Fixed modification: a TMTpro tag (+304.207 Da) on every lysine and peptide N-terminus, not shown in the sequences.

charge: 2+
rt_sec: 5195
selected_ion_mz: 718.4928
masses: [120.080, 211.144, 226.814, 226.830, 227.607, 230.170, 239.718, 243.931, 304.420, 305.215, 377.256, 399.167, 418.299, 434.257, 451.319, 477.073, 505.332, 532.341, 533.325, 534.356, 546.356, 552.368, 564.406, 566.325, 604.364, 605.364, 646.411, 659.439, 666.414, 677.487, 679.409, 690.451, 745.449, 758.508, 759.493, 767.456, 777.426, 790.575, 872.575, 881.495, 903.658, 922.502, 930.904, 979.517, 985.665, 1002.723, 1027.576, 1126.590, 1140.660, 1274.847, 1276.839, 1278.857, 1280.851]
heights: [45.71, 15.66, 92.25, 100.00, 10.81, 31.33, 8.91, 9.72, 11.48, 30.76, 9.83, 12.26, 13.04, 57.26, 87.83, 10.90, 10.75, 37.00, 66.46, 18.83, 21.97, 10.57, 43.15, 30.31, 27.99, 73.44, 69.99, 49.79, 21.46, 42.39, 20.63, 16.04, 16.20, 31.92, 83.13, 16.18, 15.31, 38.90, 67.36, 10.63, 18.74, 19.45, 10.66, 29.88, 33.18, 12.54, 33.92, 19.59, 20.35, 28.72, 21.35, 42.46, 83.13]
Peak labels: 305.215 = whole tag; 434.257 = b1; 451.319 = y1; 505.332 = a2; 533.325 = b2; 564.406 = y2; 646.411 = b3; 677.487 = y3; 759.493 = b4; 790.575 = y4; 872.575 = b5; 903.658 = y5; 985.665 = b6; 1002.723 = y6
Best hit: EVLILLK (prob. 50%); or EVLLLLK (prob. 50%)
Observed mass: 1434.971 Da

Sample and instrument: The peptides come from proteins digested with trypsin. Instrument = Orbitrap Fusion Lumos.